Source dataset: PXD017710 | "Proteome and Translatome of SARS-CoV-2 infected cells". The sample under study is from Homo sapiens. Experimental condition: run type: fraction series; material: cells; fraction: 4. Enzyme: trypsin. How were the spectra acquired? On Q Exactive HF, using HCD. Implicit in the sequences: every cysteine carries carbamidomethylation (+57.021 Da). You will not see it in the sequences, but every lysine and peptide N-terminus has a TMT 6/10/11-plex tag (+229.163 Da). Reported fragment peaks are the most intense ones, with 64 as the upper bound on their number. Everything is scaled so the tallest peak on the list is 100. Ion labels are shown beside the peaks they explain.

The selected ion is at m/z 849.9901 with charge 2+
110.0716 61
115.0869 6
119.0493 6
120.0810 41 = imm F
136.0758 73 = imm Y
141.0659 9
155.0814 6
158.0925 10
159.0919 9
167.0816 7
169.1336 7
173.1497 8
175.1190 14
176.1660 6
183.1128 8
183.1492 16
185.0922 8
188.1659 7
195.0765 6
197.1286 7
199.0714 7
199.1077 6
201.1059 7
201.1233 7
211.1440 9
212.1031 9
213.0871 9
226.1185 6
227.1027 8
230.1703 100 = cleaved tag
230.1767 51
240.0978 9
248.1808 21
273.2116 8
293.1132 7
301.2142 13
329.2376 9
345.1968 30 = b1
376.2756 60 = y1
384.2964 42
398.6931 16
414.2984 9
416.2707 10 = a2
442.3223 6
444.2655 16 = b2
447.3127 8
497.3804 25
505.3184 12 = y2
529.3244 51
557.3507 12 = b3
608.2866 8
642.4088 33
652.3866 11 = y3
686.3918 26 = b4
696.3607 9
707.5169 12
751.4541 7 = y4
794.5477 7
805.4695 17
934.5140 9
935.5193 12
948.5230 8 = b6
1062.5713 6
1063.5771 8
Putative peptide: DVLEYVVFEK - 99%
Modified residues: only the fixed ones | Theoretical neutral mass: 1697.9646 Da | Mass error: +0.6 ppm | Bonds covered: 8 of 9 | Protein match: Large ribosomal subunit protein mL45 (MRPL45, Q9BRJ2) | Taxon: Homo sapiens | Precursor neutral mass: 1697.966 Da | Residues whose order the peaks leave open: Y5-V6